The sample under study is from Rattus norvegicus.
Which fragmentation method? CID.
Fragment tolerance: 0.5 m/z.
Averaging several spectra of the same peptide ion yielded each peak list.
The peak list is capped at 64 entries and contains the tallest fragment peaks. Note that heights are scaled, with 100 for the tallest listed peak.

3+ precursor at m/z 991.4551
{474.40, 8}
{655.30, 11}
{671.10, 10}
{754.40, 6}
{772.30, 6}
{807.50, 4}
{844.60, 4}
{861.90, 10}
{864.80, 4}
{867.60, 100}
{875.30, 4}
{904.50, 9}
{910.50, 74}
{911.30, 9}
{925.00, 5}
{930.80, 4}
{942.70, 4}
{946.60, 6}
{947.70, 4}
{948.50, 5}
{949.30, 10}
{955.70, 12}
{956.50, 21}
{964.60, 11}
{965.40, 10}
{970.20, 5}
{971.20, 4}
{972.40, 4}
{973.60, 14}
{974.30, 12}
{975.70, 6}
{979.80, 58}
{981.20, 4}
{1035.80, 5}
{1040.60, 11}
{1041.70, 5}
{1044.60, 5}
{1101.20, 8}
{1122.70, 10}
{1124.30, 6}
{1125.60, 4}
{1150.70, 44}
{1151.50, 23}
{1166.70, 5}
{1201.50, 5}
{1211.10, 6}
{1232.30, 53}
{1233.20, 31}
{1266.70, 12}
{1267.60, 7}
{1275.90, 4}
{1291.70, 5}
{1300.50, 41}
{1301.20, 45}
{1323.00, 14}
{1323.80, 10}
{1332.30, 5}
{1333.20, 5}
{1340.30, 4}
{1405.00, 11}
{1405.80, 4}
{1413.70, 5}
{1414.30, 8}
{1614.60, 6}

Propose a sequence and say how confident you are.
- EDKHYGYTSYSVSDSEKEIMAEIYK (prob. 0.99)

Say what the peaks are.
754.40 y6+ | 867.60 y7+ | 671.10 y11++ | 946.60 y16++ | 1040.60 y18++ | 1150.70 y20++ | 1232.30 y21++ | 1300.50 y22++ | 910.50 y23+++ | 925.00 b16++ | 1211.10 b21++ | 1275.90 b22++ | 1332.30 b23++ | 1291.70 y22-H2O++ | 655.30 b5-H2O+ | 875.30 b7-H2O+ | 1614.60 b14-H2O+ | 979.80 b17-H2O++ | 1044.60 b18-H2O++ | 1266.70 b22-H2O++ | 1323.00 b23-H2O++ | 1405.00 b24-H2O++ or b24-NH3++